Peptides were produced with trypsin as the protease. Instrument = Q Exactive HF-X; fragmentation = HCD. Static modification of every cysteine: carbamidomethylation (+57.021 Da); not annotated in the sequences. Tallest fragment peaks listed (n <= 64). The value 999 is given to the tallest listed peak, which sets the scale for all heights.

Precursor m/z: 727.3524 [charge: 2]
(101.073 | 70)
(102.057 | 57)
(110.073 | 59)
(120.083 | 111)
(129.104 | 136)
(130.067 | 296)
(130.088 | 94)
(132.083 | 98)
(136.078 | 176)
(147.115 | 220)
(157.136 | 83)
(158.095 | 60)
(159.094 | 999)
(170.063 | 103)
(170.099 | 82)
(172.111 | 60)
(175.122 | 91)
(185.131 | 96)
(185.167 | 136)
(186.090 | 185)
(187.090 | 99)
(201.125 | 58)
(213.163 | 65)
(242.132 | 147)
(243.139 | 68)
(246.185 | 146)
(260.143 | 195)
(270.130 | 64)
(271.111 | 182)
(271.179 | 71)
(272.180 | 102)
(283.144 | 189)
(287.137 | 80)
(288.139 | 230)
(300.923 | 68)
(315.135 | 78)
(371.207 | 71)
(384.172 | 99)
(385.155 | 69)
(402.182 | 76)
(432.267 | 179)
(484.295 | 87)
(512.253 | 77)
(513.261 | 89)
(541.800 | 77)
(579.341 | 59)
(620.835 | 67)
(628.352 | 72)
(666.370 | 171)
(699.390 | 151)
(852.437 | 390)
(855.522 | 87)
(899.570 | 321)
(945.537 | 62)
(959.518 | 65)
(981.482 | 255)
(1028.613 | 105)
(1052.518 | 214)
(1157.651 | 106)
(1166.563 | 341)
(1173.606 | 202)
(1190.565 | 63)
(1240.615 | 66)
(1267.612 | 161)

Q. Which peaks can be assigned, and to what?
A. 159.094 W immonium, 852.437 y7, 1166.563 y10, 981.482 y8, 288.139 b2, 147.115 y1, 1052.518 y9, 260.143 a2, 186.090 int(NA), 432.267 y3, 666.370 y5, 1267.612 y11, 246.185 y2, 129.104 y1-H2O, 120.083 F immonium, 384.172 b3-H2O, 130.088 y1-NH3, 287.137 int(TNA), 315.135 int(NAE), 402.182 b3, 385.155 b3-NH3, 270.130 b2-H2O, 158.095 int(NA-CO), 579.341 y4, 102.057 E immonium

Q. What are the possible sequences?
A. WTNAEGESFWVK [99%]